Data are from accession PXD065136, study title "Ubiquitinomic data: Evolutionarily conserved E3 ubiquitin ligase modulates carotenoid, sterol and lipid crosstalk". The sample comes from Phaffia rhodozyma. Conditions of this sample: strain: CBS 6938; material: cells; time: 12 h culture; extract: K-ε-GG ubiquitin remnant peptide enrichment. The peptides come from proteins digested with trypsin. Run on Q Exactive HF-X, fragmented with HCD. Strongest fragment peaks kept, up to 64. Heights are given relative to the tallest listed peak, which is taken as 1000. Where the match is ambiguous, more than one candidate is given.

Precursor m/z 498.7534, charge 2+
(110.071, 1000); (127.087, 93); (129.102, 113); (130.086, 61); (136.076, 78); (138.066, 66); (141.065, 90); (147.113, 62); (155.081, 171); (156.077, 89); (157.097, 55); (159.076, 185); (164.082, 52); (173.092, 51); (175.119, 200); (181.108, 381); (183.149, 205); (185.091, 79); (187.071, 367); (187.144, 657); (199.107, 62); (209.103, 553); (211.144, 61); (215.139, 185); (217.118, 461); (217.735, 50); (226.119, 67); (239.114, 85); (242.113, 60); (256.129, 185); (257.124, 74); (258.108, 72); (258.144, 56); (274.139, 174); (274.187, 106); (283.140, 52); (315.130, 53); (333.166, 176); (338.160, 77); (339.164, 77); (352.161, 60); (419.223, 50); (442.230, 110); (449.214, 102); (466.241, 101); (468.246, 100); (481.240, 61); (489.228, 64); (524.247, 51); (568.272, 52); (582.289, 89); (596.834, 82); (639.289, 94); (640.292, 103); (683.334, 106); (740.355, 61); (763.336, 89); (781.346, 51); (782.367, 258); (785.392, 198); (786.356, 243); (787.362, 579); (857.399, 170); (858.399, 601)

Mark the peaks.
y1-H2O (129.102) | y1-NH3 (130.086) | imm. Y (136.076) | y1 (147.113) | a2 (187.144) | b2 (215.139) | y2-NH3 (258.144) | y4 (419.223) | y5 (582.289) | y7 (782.367)

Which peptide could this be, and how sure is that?
TLAEYGSQK
Estimated confidence: 99%
Alternative assignments: none in contention

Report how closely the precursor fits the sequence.
The theoretical m/z is 498.7535, which gives an error of -0.1 ppm.

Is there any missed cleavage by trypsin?
No missed sites.